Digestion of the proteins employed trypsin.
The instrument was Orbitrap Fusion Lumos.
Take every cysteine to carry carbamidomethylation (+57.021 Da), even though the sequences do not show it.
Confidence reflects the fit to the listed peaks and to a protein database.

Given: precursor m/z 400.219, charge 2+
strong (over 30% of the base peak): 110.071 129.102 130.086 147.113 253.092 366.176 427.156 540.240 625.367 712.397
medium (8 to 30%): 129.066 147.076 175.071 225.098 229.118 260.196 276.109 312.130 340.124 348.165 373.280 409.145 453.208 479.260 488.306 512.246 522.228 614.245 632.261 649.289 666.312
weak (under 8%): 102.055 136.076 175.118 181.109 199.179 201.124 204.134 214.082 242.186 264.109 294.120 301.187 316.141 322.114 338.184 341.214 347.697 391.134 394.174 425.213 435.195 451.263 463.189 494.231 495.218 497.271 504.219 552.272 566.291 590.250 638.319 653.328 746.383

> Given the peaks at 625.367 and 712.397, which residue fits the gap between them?
Measured gap 87.030 versus residue mass 87.032: a match to serine (S).

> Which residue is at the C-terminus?
Lysine (K).

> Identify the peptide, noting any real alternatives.
SSHDLLK, very high

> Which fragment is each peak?
110.07 -> imm H; 129.10 -> y1-18; 130.09 -> y1-17; 147.08 -> a2; 147.11 -> y1; 175.07 -> b2; 201.12 -> internal DL-28; 214.08 -> b4^2+; 225.10 -> internal SH; 229.12 -> internal DL; 242.19 -> y2-18; 253.09 -> internal HD; 260.20 -> y2; 294.12 -> b3-18; 312.13 -> b3; 322.11 -> internal SHD-18; 340.12 -> internal SHD; 347.70 -> y6-18^2+; 366.18 -> internal HDL; 373.28 -> y3; 409.15 -> b4-18; 427.16 -> b4; 453.21 -> internal SHDL; 479.26 -> internal HDLL; 488.31 -> y4; 512.25 -> a5; 522.23 -> b5-18; 540.24 -> b5; 625.37 -> y5; 653.33 -> b6; 712.40 -> y6